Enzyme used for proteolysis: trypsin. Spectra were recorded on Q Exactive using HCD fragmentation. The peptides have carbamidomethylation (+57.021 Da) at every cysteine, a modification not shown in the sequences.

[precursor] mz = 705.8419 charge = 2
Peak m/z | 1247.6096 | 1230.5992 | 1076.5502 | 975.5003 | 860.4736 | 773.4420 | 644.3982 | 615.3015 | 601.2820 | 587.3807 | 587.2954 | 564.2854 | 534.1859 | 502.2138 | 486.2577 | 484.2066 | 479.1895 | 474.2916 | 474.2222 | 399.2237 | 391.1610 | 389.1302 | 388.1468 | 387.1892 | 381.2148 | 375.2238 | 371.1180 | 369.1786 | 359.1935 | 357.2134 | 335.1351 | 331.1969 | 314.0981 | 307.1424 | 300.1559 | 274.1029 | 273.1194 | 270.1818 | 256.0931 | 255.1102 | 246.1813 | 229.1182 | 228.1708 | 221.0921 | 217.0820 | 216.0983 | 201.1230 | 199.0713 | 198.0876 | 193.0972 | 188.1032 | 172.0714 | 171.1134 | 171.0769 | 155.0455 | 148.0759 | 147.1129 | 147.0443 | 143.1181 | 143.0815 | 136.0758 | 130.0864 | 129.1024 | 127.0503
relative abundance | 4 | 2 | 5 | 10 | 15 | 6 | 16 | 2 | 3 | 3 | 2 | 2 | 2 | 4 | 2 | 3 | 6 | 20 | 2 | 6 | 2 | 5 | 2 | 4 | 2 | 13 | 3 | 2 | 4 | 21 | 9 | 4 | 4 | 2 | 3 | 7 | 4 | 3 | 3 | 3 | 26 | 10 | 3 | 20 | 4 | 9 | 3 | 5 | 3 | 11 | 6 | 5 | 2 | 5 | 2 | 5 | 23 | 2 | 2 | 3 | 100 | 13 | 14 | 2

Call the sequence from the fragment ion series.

With a charge of 2+, the precursor at m/z 705.8419 amounts to 1409.669 Da as a neutral molecule.

y ladder, starting at 19.018 for water plus a proton, read from the C-terminus:
y1 147.1129: +128.0951 = K
y2 246.1813: +99.0684 = V
y3 375.2238: +129.0425 = E
y4 474.2916: +99.0678 = V
y5 587.3807: +113.0891 = L/I
y6 644.3982: +57.0175 = G
y7 773.4420: +129.0438 = E
y8 860.4736: +87.0316 = S
y9 975.5003: +115.0267 = D
y10 1076.5502: +101.0499 = T
y12 1247.6096: +171.0594 = possibly G + N (order not shown)
Whole peptide (MH+) minus the last y ion: 163.07 = Y

From a start of one proton (1.007), the b ions read from the N-terminal end:
b2 221.0921: +220.0848 = possibly G + Y (order not shown)
b3 335.1351: +114.0430 = N

Across the two ladders, b 221.0921 to the complement of y 1247.6096: 57.02 = G

Matched to YGNTDSEGIVEVK, 1409.667 Da calc. Note that the steps do not separate L from I.

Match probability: 0.99
Annotation: 136.0758 imm Y | 246.1813 y2 | 147.1129 y1 | 357.2134 y3-H2O | 221.0921 b2 | 474.2916 y4 | 644.3982 y6 | 860.4736 y8 | 129.1024 y1-H2O | 130.0864 y1-NH3 | 375.2238 y3 | 193.0972 a2 | 975.5003 y9 | 229.1182 int VE | 335.1351 b3 | 216.0983 int NT | 274.1029 int SEG | 188.1032 int NT-CO | 399.2237 int EGIV | 773.4420 y7 | 172.0714 int GN | 389.1302 int DSEG | 199.0713 int TD-H2O | 1076.5502 y10 | 217.0820 int TD | 387.1892 int SEGI | 1247.6096 y12 | 273.1194 int GNT | 270.1818 int GIV | 255.1102 int GNT-H2O | 256.0931 int SEG-H2O | 198.0876 int NT-H2O | 300.1559 int EGI | 201.1230 int VE-CO | 587.3807 y5 | 228.1708 y2-H2O | 615.3015 y12-H2O^2 | 171.1134 int GI | 143.1181 int GI-CO | 534.1859 b5-NH3 | 388.1468 int GNTD | 307.1424 a3